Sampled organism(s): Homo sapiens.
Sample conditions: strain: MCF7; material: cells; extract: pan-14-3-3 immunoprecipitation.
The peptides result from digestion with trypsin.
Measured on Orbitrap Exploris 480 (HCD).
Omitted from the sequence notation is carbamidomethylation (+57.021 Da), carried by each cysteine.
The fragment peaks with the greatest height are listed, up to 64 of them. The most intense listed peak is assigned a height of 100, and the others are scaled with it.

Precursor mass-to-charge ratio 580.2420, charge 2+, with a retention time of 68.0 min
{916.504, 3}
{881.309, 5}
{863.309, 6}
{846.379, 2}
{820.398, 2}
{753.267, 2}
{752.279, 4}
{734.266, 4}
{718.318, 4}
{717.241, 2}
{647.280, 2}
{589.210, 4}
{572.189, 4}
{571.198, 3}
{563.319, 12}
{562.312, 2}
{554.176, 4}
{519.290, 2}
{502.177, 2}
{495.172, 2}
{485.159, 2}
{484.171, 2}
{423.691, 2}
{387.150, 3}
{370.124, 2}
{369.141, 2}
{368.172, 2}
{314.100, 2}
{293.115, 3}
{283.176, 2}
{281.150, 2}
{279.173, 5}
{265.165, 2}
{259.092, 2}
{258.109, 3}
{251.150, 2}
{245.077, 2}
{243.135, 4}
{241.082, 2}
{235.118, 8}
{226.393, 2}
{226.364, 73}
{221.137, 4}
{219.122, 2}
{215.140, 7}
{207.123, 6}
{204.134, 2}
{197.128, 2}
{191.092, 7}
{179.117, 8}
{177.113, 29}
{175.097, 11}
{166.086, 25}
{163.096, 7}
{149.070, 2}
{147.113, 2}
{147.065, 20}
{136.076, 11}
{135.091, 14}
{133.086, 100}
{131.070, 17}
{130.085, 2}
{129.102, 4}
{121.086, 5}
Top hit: QEEDSYEIF
Posterior probability: 0.99
PTMs: none; Molecular formula: C51H70N10O21; Intensity explained: 18%; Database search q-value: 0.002; Protein's organism: Homo sapiens; Measured neutral mass: 1158.469 Da; Residues whose order the peaks leave open: Q1-E2
Fragment ions: y1 at 166.086; imm. Y at 136.076; b7-18 at 863.309; b7 at 881.309; y2 at 279.173; b5-17 at 572.189; b6 at 752.279; b6-18 at 734.266; b5 at 589.210; b5-18 at 571.198; b2 at 258.109; b3 at 387.150; b4 at 502.177; b4-18 at 484.171; b3-18 at 369.141; b2-17 at 241.082; b3-17 at 370.124